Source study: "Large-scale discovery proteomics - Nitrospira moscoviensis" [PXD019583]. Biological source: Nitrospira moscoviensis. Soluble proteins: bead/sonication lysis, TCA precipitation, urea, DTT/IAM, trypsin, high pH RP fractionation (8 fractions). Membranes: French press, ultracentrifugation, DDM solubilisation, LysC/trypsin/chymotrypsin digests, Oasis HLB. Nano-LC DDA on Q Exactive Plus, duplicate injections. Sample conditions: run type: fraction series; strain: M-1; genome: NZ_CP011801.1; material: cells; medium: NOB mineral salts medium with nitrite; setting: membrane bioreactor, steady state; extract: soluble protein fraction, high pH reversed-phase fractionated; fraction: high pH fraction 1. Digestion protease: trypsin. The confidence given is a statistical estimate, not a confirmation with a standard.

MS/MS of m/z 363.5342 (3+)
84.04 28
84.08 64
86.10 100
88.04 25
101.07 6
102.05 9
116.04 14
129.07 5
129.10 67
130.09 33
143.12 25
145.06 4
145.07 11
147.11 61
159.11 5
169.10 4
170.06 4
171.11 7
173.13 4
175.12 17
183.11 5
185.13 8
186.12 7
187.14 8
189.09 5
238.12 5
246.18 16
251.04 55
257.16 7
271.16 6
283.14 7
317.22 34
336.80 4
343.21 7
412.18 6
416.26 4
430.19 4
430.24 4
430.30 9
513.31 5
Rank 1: DGKEQTIAVK
Probability: 99%
Mods: none
Mass error: -6.0 ppm
Source protein: Putative periplasmic serine endoprotease DegP-like (htrA, A0A0K2GGK4)
Species: Nitrospira moscoviensis
Stretches of unproven order: D1-E4, Q5-T6
Marked peaks: [(86.10, "imm L/I"), (129.10, "y1-H2O"), (84.08, "imm K-NH3"), (147.11, "y1"), (317.22, "y3"), (130.09, "y1-NH3"), (84.04, "imm E-H2O"), (143.12, "int(AV-CO)"), (88.04, "a1"), (246.18, "y2"), (102.05, "imm E"), (430.30, "y4"), (185.13, "int(IA)"), (171.11, "int(AV)"), (283.14, "b3-H2O"), (186.12, "int(GK)"), (101.07, "imm Q"), (412.18, "b4-H2O"), (159.11, "y3++"), (430.19, "b4"), (145.06, "a2")]